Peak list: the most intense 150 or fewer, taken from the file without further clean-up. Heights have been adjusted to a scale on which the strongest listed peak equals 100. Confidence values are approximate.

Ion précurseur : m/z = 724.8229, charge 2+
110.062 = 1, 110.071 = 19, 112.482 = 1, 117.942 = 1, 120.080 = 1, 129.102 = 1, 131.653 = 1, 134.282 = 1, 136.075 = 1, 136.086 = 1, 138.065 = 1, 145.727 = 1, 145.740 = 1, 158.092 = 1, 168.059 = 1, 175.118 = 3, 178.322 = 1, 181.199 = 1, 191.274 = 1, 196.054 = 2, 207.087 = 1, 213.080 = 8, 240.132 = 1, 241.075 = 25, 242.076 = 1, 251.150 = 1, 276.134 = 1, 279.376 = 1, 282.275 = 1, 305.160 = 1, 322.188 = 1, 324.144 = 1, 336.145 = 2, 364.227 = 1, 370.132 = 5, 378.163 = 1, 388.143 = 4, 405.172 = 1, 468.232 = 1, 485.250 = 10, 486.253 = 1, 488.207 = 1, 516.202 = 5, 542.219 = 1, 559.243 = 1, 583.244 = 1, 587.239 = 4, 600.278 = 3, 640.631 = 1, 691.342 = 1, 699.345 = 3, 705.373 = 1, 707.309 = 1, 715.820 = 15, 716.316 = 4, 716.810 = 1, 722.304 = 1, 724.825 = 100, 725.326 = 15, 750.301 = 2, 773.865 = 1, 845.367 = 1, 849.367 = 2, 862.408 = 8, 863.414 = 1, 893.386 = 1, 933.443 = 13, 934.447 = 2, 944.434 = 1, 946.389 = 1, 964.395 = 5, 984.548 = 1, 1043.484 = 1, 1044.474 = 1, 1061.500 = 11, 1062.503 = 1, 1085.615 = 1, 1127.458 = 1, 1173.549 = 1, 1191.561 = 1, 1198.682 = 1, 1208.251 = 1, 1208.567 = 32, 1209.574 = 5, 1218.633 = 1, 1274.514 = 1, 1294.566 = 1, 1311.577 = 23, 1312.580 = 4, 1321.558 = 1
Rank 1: HCFQAYVDYFR
Confidence: very high, 99%
Could also be: -
Elemental formula: C68H89N17O17S; Monoisotopic mass: 1447.6343 Da; Intensity explained: 93%; Residues whose order the peaks leave open: none
Ion assignments:
* 175.118 = y1
* 322.188 = y2
* 485.250 = y3
* 600.278 = y4
* 699.345 = y5
* 862.408 = y6
* 933.443 = y7
* 1061.500 = y8
* 1208.567 = y9
* 1311.577 = y10
* 241.075 = b2
* 388.143 = b3
* 516.202 = b4
* 587.239 = b5
* 750.301 = b6
* 849.367 = b7
* 964.395 = b8
* 1127.458 = b9
* 1274.514 = b10
* 158.092 = y1-17
* 305.160 = y2-17
* 583.244 = y4-17
* 1043.484 = y8-18
* 1044.474 = y8-17
* 370.132 = b3-18
* 946.389 = b8-18
* 213.080 = a2
* 488.207 = a4
* 559.243 = a5
* 722.304 = a6
* 715.820 = precursor-18^2+
* 724.825 = precursor^2+
* 276.134 = int. FQ
* 378.163 = int. YVD
* 110.071 = Imm-H
* 120.080 = Imm-F
* 136.075 = Imm-Y
* 242.076 = b2 iso1
* 486.253 = y3 iso1
* 716.316 = precursor-18^2+ iso1
* 725.326 = precursor^2+ iso1
* 863.414 = y6 iso1
* 934.447 = y7 iso1
* 1062.503 = y8 iso1
* 1209.574 = y9 iso1
* 1312.580 = y10 iso1

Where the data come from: The study covers Yarrowia lipolytica and Rhodotorula toruloides. Experimental condition: strain: IFO0880; material: cells; method: label-free data-dependent acquisition, Orbitrap Fusion Lumos. The proteins had been digested by trypsin. The fragmentation method was HCD.